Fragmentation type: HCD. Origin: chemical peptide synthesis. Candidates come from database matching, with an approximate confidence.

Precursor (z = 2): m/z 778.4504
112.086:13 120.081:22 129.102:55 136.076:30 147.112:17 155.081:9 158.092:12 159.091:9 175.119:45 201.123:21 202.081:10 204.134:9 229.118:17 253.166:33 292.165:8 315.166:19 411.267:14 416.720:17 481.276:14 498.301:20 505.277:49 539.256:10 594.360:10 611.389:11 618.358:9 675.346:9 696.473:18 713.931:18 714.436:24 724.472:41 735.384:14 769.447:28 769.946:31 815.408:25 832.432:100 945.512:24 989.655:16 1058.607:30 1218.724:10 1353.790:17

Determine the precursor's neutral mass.
Take the m/z, subtract 1.00728, multiply what remains by 2, and you get 1554.886 Da.

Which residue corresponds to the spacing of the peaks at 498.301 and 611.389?
The peaks are 113.088 apart, matching leucine or isoleucine (L/I) with residue mass 113.084.

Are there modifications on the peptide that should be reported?
The answer is no.

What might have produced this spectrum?
EVLRLLPPVSGGYR
Certainty: 0.99

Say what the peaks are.
832.432 is y8+, 175.119 is y1+, 724.472 is b6+, 769.946 is p-NH3++, 136.076 is Y immonium, 1058.607 is y10+, 769.447 is p-H2O++, 815.408 is y8-NH3+, 714.436 is y13++ M+1, 945.512 is y9+, 201.123 is a2+, 498.301 is b4+, 696.473 is a6+, 713.931 is y13++, 229.118 is b2+, 416.720 is y8++, 411.267 is b7++, 735.384 is y7+, 481.276 is b4-NH3+, 112.086 is R-NH3 immonium, 158.092 is y1-NH3+, 611.389 is b5+, 1218.724 is b12+, 202.081 is int(SGG), 594.360 is b5-NH3+, 539.256 is y5+

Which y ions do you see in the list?
y1, y5, y7, y8, y9, y10 and y13.

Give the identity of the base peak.
Ion y8+ is the peak at m/z 832.432: the last 8 residues (PPVSGGYR), charge 1+.

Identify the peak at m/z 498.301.
The ion b4+ accounts for m/z 498.301: the first 4 residues (EVLR), charge 1+.